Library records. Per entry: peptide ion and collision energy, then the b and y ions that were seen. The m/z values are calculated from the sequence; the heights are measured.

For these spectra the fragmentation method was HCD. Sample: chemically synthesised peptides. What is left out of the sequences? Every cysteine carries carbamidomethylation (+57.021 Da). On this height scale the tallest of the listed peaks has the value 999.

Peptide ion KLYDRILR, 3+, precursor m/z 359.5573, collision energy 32
175.119  220 (y1), 242.186  60 (b2), 279.198  290 (y4^2+), 288.203  50 (y2), 336.711  50 (y5^2+), 401.287  80 (y3), 418.243  420 (y6^2+), 474.785  999 (y7^2+), 520.277  20 (b4)

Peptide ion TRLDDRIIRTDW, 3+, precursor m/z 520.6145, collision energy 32
205.097  60 (y1), 258.156  20 (b2), 320.124  20 (y2), 371.240  10 (b3), 379.201  70 (b6^2+), 435.743  260 (b7^2+), 480.275  270 (y7^2+), 486.267  769 (b4), 492.285  20 (b8^2+), 537.788  999 (y8^2+),
577.273  30 (y4), 595.302  20 (y9^2+), 601.294  120 (b5), 651.844  100 (y10^2+), 690.357  50 (y5), 803.441  60 (y6)

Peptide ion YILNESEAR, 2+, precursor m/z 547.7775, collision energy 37
175.119  160 (y1), 246.156  340 (y2), 277.155  320 (b2), 375.199  50 (y3), 390.239  10 (b3), 462.231  260 (y4), 591.273  170 (y5), 705.316  480 (y6), 818.400  999 (y7), 931.484  70 (y8)

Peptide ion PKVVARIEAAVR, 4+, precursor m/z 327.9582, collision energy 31
173.116  30 (y3^2+), 175.119  849 (y1), 217.815  30 (b6^3+), 226.155  410 (b2), 255.510  20 (b7^3+), 274.187  999 (y2), 298.524  60 (b8^3+), 325.223  130 (b3), 326.219  330 (b6^2+), 329.698  10 (y6^2+),
345.224  709 (y3), 382.761  100 (b7^2+), 407.748  90 (y7^2+), 416.262  190 (y4), 424.292  30 (b4), 443.267  400 (y8^2+), 447.282  190 (b8^2+), 482.801  70 (b9^2+), 492.801  110 (y9^2+), 542.335  80 (y10^2+),
545.304  50 (y5), 658.388  50 (y6), 893.557  20 (b8)

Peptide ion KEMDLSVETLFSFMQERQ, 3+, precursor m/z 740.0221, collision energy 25
147.076  999 (y1), 303.178  190 (y2), 346.163  80 (y5^2+), 419.697  120 (y6^2+), 432.220  260 (y3), 463.213  100 (y7^2+), 466.723  40 (b8^2+), 517.247  280 (b9^2+), 536.748  300 (y8^2+), 560.279  569 (y4),
573.789  180 (b10^2+), 593.290  40 (y9^2+), 617.296  120 (b5), 647.323  180 (b11^2+), 690.839  190 (b12^2+), 691.319  679 (y5), 704.328  70 (b6), 803.397  130 (b7), 838.388  509 (y6), 925.420  729 (y7),
932.439  160 (b8), 958.444  50 (b16^2+), 1033.487  290 (b9), 1036.495  689 (b17^2+), 1072.488  569 (y8), 1146.571  330 (b10), 1185.572  50 (y9), 1293.640  70 (b11), 1380.672  40 (b12)

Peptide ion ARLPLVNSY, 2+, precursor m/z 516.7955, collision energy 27
182.081  360 (y1), 228.146  60 (b2), 269.113  509 (y2), 325.721  40 (b6^2+), 341.230  100 (b3), 382.742  110 (b7^2+), 383.156  130 (y3), 426.259  190 (b8^2+), 438.282  20 (b4), 482.225  20 (y4),
551.366  559 (b5), 650.435  999 (b6), 692.361  30 (y6), 764.478  709 (b7), 805.445  10 (y7), 851.510  310 (b8)

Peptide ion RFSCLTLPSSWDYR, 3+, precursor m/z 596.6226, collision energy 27
175.119  20 (y1), 276.123  10 (b4^2+), 332.665  10 (b5^2+), 338.182  200 (y2), 383.189  160 (b6^2+), 439.731  10 (b7^2+), 453.209  20 (y3), 455.706  539 (y7^2+), 512.248  50 (y8^2+), 551.240  120 (b4),
639.289  50 (y4), 664.324  110 (b5), 726.321  120 (y5), 765.371  340 (b6), 813.353  160 (y6), 878.455  470 (b7), 910.405  999 (y7), 1023.489  50 (y8), 1124.537  20 (y9)

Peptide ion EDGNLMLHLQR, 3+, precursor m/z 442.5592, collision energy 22
175.119  40 (y1), 245.077  40 (b2), 277.164  290 (y4^2+), 303.178  60 (y2), 333.706  999 (y5^2+), 399.226  939 (y6^2+), 416.262  180 (y3), 455.768  709 (y7^2+), 512.790  160 (y8^2+), 541.300  589 (y9^2+),
553.320  230 (y4), 598.814  150 (y10^2+), 666.405  160 (y5), 797.445  60 (y6)

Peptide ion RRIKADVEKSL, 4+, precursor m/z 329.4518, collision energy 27
132.102  70 (y1), 157.108  10 (b2^2+), 209.147  10 (b5^3+), 213.650  10 (b3^2+), 219.134  50 (y2), 247.489  290 (b6^3+), 277.698  60 (b4^2+), 280.512  20 (b7^3+), 313.216  100 (b5^2+), 347.229  110 (y3),
366.224  30 (b9^3+), 370.730  999 (b6^2+), 395.235  210 (b10^3+), 420.264  150 (b7^2+), 476.271  150 (y4), 484.785  400 (b8^2+), 548.833  50 (b9^2+), 575.340  20 (y5)

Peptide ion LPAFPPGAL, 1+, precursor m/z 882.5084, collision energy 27
282.181  20 (b3), 357.213  30 (y4), 429.250  40 (b4), 454.266  999 (y5), 526.302  70 (b5), 601.334  70 (y6), 680.377  20 (b7), 751.414  50 (b8), 769.424  40 (y8)